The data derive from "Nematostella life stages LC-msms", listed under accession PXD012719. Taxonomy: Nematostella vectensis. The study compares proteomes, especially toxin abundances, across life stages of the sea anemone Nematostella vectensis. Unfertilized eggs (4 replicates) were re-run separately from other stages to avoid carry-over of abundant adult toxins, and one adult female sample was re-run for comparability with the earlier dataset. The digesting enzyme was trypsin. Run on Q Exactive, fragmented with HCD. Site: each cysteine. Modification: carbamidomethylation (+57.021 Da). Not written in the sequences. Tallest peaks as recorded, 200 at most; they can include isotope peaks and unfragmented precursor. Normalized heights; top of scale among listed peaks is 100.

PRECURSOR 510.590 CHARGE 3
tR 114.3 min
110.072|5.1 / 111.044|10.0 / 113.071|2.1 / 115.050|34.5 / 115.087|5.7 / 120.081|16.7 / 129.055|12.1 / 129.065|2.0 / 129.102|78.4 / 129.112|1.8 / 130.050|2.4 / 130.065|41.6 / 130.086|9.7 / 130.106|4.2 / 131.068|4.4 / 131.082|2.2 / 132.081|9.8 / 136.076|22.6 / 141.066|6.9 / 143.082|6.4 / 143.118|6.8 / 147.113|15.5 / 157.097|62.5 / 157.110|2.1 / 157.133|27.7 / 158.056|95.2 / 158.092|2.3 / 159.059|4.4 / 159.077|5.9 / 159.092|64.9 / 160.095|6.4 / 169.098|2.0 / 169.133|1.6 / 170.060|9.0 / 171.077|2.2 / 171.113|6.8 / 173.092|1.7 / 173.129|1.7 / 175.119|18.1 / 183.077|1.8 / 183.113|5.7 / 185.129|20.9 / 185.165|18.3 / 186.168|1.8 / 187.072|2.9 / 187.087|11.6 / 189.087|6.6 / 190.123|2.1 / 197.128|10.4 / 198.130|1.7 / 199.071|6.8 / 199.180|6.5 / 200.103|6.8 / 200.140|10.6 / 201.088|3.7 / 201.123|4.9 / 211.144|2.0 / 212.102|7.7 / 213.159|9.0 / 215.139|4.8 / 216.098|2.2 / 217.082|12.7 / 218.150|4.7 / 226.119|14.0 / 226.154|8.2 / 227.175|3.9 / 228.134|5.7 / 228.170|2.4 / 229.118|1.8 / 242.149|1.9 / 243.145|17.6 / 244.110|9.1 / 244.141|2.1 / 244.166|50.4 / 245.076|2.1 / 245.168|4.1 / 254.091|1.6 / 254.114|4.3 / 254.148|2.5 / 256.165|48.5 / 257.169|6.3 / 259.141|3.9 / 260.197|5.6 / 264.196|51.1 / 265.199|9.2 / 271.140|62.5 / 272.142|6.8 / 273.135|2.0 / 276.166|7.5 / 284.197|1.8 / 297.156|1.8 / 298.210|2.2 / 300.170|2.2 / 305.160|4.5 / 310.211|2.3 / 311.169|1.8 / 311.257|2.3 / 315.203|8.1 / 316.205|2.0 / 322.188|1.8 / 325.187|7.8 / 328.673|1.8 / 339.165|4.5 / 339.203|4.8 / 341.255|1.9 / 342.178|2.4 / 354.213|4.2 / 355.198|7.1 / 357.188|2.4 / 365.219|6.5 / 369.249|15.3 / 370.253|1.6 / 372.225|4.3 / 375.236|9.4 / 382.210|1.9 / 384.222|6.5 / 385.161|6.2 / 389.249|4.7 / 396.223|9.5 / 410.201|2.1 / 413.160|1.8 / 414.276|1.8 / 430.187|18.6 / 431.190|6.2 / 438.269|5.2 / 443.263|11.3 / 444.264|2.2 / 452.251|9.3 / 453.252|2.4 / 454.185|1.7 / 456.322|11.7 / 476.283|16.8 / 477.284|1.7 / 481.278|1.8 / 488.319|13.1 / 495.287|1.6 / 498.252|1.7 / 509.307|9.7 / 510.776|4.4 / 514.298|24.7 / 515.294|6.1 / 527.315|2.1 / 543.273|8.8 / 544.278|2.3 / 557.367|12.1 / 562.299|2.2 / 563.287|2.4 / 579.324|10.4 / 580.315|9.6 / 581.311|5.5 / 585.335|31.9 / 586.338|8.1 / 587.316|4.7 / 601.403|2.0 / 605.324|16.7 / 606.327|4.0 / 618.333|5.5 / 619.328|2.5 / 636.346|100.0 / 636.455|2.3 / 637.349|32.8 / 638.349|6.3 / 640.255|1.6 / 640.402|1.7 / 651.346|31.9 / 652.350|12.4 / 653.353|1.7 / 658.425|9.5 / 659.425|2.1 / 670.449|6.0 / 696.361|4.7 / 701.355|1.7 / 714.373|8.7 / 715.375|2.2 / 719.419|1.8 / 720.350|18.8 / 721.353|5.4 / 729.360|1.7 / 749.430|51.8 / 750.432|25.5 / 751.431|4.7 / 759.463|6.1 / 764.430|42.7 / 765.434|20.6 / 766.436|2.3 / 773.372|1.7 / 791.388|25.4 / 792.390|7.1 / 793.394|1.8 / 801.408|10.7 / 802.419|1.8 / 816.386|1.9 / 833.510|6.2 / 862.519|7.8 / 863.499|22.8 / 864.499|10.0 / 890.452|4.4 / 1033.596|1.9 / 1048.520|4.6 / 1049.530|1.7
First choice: WGWLWSEAAAQPK
Confidence in the match: high, 99%
Elemental formula: C74H100N18O18
Calculated monoisotopic mass: 1528.7463 Da
Intensity explained: 20%
Cleavages seen: 11 of 12
Source protein: protein disulfide-isomerase (NEMVEDRAFT_v1g117546, A7SGL1)
Location: 320-332
Taxon: Nematostella vectensis
Precursor neutral mass: 1528.748 Da
Stretches of unproven order: W1-G2
Marked peaks: y1-H2O (129.10), y1-NH3 (130.09), y1 (147.11), immonium W (159.09), immonium W iso1 (160.10), y2-H2O (226.15), b2 (244.11), y2 (244.17), y2 iso1 (245.17), y3-H2O (354.21), y3-NH3 (355.20), y3 (372.23), b3 (430.19), b3 iso1 (431.19), y4 (443.26), y4 iso1 (444.26), y5 (514.30), b4 (543.27), b4 iso1 (544.28), y6 (585.34), y6 iso1 (586.34), y7-H2O (696.36), a5 (701.36), y7 (714.37), y7 iso1 (715.38), b5 (729.36), y8 (801.41), b6 (816.39)